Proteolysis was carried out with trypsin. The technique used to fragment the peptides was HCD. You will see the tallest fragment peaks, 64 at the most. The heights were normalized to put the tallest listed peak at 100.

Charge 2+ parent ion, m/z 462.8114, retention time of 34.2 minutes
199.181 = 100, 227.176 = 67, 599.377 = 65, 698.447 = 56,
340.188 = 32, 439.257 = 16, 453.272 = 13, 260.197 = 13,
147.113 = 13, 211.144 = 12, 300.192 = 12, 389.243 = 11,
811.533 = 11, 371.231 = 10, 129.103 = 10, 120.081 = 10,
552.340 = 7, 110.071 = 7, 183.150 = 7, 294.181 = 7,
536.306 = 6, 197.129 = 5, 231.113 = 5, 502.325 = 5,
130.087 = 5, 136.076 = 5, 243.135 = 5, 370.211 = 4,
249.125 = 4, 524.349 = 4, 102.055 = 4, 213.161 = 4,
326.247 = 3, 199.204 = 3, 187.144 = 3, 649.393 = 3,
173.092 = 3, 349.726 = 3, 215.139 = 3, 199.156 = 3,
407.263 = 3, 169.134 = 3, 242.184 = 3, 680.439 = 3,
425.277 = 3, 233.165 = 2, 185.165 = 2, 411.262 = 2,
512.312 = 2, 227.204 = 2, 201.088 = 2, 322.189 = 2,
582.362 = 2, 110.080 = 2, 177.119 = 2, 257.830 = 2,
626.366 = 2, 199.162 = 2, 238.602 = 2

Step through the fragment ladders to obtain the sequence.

The precursor's neutral mass is 923.608 Da, given m/z 462.8114 and charge 2+.

y series, C-terminal end first, starting from the mass of water plus a proton (19.018):
y1 147.113: +128.095 = K
y2 260.197: +113.084 = L/I
y3 389.243: +129.046 = E
y4 502.325: +113.082 = L/I
y5 599.377: +97.052 = P
y6 698.447: +99.070 = V
y7 811.533: +113.086 = L/I
Taking the last y ion from MH+ leaves 113.08 = L/I

b series, N-terminal end first, starting from the mass of a proton (1.007):
b2 227.176: +226.169 = a gap consistent with L/I + L/I
b3 326.247: +99.071 = V

The peptide in the match is IIVPIEIK, at 923.606 Da by calculation. The steps do not tell L from I, so the letters chosen there are not shown by the ladders.

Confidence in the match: firm, 99%
Identified fragments:
m/z 199.181: a2+
m/z 227.176: b2+
m/z 599.377: y5+
m/z 698.447: y6+
m/z 340.188: int. PIE
m/z 439.257: int. VPIE
m/z 453.272: int. PIEI
m/z 260.197: y2+
m/z 147.113: y1+
m/z 211.144: int. PI
m/z 300.192: y5++
m/z 389.243: y3+
m/z 811.533: y7+
m/z 371.231: y3-H2O+
m/z 129.103: y1-H2O+
m/z 183.150: int. PI-CO
m/z 197.129: int. VP
m/z 502.325: y4+
m/z 130.087: y1-NH3+
m/z 243.135: int. IE
m/z 102.055: imm E
m/z 213.161: int. IV
m/z 326.247: b3+
m/z 349.726: y6++
m/z 215.139: int. IE-CO
m/z 169.134: int. VP-CO
m/z 680.439: y6-H2O+
m/z 185.165: int. IV-CO